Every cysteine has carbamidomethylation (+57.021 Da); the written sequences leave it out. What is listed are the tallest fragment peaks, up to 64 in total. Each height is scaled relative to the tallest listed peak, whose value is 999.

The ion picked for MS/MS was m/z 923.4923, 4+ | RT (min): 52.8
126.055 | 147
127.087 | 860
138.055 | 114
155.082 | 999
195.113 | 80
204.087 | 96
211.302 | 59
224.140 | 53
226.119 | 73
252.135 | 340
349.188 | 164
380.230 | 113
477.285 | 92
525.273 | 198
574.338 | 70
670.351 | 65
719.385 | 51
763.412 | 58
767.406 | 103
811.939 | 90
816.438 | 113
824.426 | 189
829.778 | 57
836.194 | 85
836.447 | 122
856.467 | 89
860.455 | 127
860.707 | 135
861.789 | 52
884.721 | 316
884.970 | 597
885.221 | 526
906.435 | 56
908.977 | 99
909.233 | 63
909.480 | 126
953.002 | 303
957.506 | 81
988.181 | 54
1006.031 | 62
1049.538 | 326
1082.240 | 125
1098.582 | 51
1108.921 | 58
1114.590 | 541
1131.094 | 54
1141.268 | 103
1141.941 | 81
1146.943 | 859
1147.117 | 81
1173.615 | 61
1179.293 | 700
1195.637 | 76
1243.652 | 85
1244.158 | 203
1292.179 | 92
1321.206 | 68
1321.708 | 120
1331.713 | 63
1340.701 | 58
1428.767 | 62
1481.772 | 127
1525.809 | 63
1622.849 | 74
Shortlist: {"GPPPPPGKPQGPPPQGGNKPQGPPPPGKPQGPPPQGGSK selected as M+1": "probable, 90%"}
Modified residues: none | Elemental formula: C166H257N49O47 | Matched intensity: 83% | From protein: Basic salivary proline-rich protein 2 (PRB2, P02812) | Neutral mass: 3689.940 Da (M+1 peak) | Order taken from the database: G1-P2, P6-K8, P9-G11, P14-Q15, G16-K19, P20-Q21, P26-K28, P29-Q30, P33-K39
Annotation: 670.351: y7; 767.406: y8; 824.426: y9; 1049.538: y11; 525.273: y11 2+; 1331.713: y14; 1428.767: y15; 1525.809: y16; 763.412: y16 2+; 811.939: y17 2+; 953.002: y20 2+; 1131.094: y24 2+; 1243.652: y26 2+; 1292.179: y27 2+; 861.789: y27 3+; 1340.701: y28 2+; 1481.772: y31 2+; 988.181: y31 3+; 1082.240: y34 3+; 1114.590: y35 3+; 1146.943: y36 3+; 860.455: y36 4+; 1179.293: y37 3+; 884.721: y37 4+; 155.082: b2; 252.135: b3; 349.188: b4; 1006.031: b21 2+; 1321.206: b28 2+; 127.087: a2; 224.140: a3; 195.113: int. PP; 226.119: int. PQ; 380.230: int. PPGK; 477.285: int. PPPGK; 574.338: int. PPPPGK; 860.707: y36 4+ 13C; 884.970: y37 4+ 13C; 885.221: y37 4+ 13C2; 1244.158: y26 2+ 13C; 1321.708: b28 2+ 13C

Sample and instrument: Sample origin: Homo sapiens. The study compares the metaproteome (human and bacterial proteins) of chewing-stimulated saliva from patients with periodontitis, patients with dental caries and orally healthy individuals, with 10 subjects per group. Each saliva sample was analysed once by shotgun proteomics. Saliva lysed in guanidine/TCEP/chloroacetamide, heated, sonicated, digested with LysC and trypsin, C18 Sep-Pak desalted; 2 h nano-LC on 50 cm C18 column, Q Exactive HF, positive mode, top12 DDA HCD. The sample: material: stimulated saliva; extract: LysC and trypsin digest; method: nano-LC C18 reversed phase, Q Exactive HF, top12 DDA HCD. Fragmentation technique: HCD.